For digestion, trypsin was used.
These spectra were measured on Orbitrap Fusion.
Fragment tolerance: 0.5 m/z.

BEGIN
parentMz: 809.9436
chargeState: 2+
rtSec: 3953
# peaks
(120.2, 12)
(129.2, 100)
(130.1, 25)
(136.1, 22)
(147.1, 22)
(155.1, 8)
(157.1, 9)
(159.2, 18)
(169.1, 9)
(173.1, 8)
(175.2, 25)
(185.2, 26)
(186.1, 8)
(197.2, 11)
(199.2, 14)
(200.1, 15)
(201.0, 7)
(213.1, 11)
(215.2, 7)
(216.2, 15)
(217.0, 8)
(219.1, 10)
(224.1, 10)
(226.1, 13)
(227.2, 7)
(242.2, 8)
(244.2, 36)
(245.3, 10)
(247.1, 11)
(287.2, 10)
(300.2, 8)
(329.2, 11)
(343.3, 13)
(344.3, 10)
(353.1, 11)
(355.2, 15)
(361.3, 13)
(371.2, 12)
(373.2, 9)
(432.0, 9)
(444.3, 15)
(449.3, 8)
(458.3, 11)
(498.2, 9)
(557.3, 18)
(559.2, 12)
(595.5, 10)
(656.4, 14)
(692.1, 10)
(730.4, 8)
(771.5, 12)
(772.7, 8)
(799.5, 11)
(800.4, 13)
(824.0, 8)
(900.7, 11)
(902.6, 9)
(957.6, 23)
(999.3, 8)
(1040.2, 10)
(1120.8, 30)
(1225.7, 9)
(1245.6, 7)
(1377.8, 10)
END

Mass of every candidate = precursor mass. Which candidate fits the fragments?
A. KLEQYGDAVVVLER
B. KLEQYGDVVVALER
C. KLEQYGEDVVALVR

C.

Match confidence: 99%
Peak identities: 1120.8 y10 | 175.2 y1 | 957.6 y9 | 136.1 immonium Y | 557.3 y5 | 656.4 y6 | 343.3 a3 | 371.2 b3 | 771.5 y7 | 458.3 y4 | 353.1 b3-H2O | 900.7 y8 | 1377.8 y12 | 224.1 b2-H2O | 157.1 y1-H2O | 242.2 b2